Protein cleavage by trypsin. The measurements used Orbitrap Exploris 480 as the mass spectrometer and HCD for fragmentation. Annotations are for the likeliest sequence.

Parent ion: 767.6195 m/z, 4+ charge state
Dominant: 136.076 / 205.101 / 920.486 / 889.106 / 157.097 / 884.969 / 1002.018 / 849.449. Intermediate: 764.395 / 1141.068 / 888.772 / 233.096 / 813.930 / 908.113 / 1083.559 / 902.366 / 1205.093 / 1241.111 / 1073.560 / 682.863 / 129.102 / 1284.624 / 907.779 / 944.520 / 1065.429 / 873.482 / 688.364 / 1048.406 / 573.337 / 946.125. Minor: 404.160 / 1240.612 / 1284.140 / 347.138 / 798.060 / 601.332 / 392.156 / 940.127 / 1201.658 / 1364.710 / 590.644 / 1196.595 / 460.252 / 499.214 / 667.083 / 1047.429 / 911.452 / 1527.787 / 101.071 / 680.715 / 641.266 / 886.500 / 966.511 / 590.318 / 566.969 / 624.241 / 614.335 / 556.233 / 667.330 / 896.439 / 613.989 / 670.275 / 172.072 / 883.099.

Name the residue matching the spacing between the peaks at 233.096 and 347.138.
The spacing of 114.042 matches asparagine (N), whose residue mass is 114.043.

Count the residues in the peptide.
Its length is 28 residues.

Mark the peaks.
460.25	y4
573.34	y5 +I
688.36	y6 +D
873.48	y8 +GK
944.52	y9 +A
1073.56	y10 +E
1201.66	y11 +K
601.33	y11(2+)
1364.71	y12 +Y
682.86	y12(2+)
1527.79	y13 +Y
764.40	y13(2+)
813.93	y14(2+) +V
849.45	y15(2+) +A
884.97	y16(2+) +A
590.32	y16(3+)
920.49	y17(2+) +A
613.99	y17(3+)
1002.02	y18(2+) +Y
1083.56	y19(2+) +Y
1141.07	y20(2+) +D
1205.09	y21(2+) +Q
1240.61	y22(2+) +A
888.77	y24(3+) +PS
907.78	y25(3+) +G
233.10	b2 +TM
347.14	b3 +N
404.16	b4 +G
902.37	b9
1065.43	b10 +Y
129.10	y1-H2O
641.27	b7-H2O
1047.43	b10-H2O
1048.41	b10-NH3
205.10	a2
172.07	internal NG
499.21	internal PSAQD
101.07	Imm-Q
136.08	Imm-Y
889.11	y24(3+) isotope
908.11	y25(3+) isotope
1241.11	y22(2+) isotope

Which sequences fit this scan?
- TMNGPSAQDYYAAAVYYKEAGKDINQAK, 99%